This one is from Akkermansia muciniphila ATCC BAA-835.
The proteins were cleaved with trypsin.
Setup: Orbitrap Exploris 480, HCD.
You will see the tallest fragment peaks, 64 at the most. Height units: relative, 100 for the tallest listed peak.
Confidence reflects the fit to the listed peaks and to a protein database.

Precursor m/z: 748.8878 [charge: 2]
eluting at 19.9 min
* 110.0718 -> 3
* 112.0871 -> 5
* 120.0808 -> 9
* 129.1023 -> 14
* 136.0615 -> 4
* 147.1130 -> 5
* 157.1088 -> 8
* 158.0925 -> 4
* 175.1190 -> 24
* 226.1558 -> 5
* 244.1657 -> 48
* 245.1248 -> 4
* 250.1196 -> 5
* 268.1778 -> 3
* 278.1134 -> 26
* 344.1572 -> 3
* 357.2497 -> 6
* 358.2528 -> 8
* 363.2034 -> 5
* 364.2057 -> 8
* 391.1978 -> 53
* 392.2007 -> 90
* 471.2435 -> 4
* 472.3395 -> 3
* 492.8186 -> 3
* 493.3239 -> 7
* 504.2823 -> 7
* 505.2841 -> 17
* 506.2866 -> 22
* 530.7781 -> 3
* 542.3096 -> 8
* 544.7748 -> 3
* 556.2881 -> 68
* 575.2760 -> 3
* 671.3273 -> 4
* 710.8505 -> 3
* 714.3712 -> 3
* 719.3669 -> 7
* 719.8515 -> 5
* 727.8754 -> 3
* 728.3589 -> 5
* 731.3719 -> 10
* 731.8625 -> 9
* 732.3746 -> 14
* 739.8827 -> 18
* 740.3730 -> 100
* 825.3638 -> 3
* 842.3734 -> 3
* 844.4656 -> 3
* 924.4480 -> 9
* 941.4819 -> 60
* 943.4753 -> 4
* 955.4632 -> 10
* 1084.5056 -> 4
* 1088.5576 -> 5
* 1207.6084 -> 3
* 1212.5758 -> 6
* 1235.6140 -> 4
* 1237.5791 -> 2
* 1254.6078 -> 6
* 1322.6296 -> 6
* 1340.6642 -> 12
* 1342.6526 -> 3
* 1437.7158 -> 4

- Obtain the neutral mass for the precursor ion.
  1495.761 Da, found by subtracting 1.00728 from the m/z and multiplying the difference by 2.

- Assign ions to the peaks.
  112.0871 -> imm(R-NH3), 120.0808 -> imm(F), 157.1088 -> y(1)-H2O, 158.0925 -> y(1)-NH3, 175.1190 -> y(1), 245.1248 -> y(2)-NH3, 268.1778 -> b(2)-NH3, 392.2007 -> y(3)-NH3, 471.2435 -> b(8)++, 542.3096 -> b(4), 544.7748 -> b(9)++, 556.2881 -> y(4), 671.3273 -> y(5), 739.8827 -> prec-H2O++, 740.3730 -> prec-NH3++, 825.3638 -> y(7)-NH3, 842.3734 -> y(7), 924.4480 -> b(8)-NH3, 941.4819 -> b(8), 955.4632 -> y(8), 1084.5056 -> y(9), 1088.5576 -> b(9), 1212.5758 -> y(10), 1235.6140 -> b(10), 1322.6296 -> b(11), 1340.6642 -> y(11)

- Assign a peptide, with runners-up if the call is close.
  RKQELNGDFFSR
Confidence in the match: 99%

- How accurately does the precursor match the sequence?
  With a calculated m/z of 748.8839, the error comes to +5.3 ppm.

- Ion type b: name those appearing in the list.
  b4, b8, b9, b10 and b11.